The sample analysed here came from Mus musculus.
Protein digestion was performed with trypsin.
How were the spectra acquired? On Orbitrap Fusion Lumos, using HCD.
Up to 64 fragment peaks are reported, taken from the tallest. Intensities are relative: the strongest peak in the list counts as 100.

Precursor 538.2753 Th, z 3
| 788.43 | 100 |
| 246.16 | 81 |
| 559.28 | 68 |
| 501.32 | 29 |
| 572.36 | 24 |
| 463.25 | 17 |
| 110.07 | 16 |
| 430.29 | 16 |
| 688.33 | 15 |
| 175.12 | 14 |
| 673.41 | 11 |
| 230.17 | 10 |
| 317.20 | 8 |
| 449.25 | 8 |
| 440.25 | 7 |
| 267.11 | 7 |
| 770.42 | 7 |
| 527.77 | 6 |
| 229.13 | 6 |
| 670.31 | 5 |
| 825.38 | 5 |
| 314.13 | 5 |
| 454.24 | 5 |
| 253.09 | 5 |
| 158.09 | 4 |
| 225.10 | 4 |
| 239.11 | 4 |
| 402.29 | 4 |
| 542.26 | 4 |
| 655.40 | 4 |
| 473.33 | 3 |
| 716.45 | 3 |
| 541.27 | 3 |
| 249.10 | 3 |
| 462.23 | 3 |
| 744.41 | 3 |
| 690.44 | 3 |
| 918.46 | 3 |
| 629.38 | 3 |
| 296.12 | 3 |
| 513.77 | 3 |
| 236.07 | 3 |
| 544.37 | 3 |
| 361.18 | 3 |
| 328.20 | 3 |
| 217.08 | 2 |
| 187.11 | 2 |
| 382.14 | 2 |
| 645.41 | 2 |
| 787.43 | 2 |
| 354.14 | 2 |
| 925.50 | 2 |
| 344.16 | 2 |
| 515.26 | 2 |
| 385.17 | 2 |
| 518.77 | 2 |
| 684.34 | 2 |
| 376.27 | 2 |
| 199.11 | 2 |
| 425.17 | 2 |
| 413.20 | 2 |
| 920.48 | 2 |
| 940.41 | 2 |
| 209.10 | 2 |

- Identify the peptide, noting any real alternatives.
  (tmt)-SIAATDHEPTDAR (confidence 0.99)

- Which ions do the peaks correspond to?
  * 110.07 = H immonium
* 158.09 = y_1-NH3
* 175.12 = y_1
* 199.11 = internal PT
* 217.08 = internal TD
* 225.10 = internal DH-CO
* 229.13 = y_2-NH3
* 230.17 = cleaved tag
* 239.11 = internal HE-CO
* 246.16 = y_2
* 249.10 = internal HE-H2O
* 253.09 = internal DH
* 267.11 = internal HE
* 296.12 = internal PTD-H2O
* 314.13 = internal PTD
* 317.20 = b_1
* 344.16 = y_3-NH3
* 354.14 = internal TDH
* 361.18 = y_3
* 382.14 = internal DHE
* 385.17 = internal PTDA
* 402.29 = a_2
* 413.20 = y_7^2+
* 430.29 = b_2
* 454.24 = b_7-H2O^2+
* 462.23 = y_4
* 463.25 = b_7^2+
* 473.33 = a_3
* 501.32 = b_3
* 518.77 = b_8-H2O^2+
* 527.77 = b_8^2+
* 541.27 = y_5-H2O
* 542.26 = y_5-NH3
* 544.37 = a_4
* 559.28 = y_5
* 572.36 = b_4
* 645.41 = a_5
* 655.40 = b_5-H2O
* 670.31 = y_6-H2O
* 673.41 = b_5
* 684.34 = b_11^2+
* 688.33 = y_6
* 770.42 = b_6-H2O
* 788.43 = b_6
* 825.38 = y_7
* 925.50 = b_7
* 940.41 = y_8

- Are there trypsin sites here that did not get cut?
  No site was missed.

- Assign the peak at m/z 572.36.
  m/z 572.36 is identified as b_4, representing the first 4 residues (SIAA), charge 1+.

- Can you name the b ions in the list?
  b1, b2, b3, b4, b5, b6, b7, b8 and b11.